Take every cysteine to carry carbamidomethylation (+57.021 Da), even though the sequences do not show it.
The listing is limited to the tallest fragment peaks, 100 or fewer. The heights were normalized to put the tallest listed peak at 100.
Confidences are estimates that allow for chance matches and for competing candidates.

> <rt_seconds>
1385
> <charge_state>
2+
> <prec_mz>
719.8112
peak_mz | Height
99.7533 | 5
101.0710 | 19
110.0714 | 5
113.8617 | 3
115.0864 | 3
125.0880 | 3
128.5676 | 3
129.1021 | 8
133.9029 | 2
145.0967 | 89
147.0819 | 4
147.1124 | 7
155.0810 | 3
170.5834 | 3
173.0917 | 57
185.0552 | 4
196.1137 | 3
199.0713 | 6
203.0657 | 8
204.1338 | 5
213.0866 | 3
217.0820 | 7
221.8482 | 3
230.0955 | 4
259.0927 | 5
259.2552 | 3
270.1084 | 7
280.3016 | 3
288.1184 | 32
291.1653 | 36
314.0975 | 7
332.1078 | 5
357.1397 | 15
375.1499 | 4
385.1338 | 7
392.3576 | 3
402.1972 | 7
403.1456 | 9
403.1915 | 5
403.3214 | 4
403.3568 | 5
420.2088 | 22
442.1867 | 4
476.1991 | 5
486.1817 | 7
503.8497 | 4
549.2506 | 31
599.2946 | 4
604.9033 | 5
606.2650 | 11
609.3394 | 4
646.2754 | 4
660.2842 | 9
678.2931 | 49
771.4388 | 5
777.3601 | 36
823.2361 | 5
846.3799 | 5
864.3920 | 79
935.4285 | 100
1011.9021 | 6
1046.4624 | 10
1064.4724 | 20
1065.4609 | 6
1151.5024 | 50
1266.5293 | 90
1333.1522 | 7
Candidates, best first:
#1 TADSEASVEEESGK [99%]
Theoretical neutral mass: 1437.6107 Da; Matched intensity: 84%; Residues the ladder does not order: T1-A2
Assigned peaks:
- 147.1124: y1
- 204.1338: y2
- 291.1653: y3
- 420.2088: y4
- 549.2506: y5
- 678.2931: y6
- 777.3601: y7
- 864.3920: y8
- 935.4285: y9
- 1064.4724: y10
- 1151.5024: y11
- 1266.5293: y12
- 173.0917: b2
- 288.1184: b3
- 375.1499: b4
- 129.1021: y1-H2O
- 402.1972: y4-H2O
- 660.2842: y6-H2O
- 846.3799: y8-H2O
- 1046.4624: y10-H2O
- 155.0810: b2-H2O
- 270.1084: b3-H2O
- 357.1397: b4-H2O
- 486.1817: b5-H2O
- 145.0967: a2
- 185.0552: int(DS-H2O)
- 199.0713: int(SE-H2O)
- 203.0657: int(DS)
- 217.0820: int(SE)
- 259.0927: int(EE)
- 314.0975: int(DSE-H2O)
- 332.1078: int(DSE)
- 403.1456: int(ADSE)

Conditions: organism=Schistosoma mansoni. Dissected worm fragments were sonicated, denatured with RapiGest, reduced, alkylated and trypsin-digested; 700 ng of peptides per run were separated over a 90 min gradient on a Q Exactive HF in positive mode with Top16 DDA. The enzyme used for digestion was trypsin. Spectra were acquired on Q Exactive HF.